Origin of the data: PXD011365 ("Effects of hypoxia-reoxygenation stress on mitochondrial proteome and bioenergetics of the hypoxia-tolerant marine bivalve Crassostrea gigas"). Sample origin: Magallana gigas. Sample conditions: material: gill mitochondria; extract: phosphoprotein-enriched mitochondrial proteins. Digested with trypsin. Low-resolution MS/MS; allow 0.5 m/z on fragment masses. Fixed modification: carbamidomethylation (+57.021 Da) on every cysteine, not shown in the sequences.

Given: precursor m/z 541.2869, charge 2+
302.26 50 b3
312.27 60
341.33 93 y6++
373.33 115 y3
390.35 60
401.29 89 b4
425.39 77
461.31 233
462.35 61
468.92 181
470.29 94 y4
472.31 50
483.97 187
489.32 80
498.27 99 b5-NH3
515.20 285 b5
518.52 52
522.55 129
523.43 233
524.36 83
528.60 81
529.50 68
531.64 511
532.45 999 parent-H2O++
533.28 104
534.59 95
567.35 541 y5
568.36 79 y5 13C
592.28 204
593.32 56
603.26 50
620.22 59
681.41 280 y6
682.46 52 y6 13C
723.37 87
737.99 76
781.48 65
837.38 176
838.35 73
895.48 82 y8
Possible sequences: {"VSDVNPPTPR": "99%"}
Modifications: none
Explained intensity: 47%
Protein: Metabotropic glutamate receptor 2 (CGI_10007225, K1QQK5)
Species: Magallana gigas
Neutral mass: 1080.559 Da
Residues whose order the peaks leave open: V1-S2, T8-R10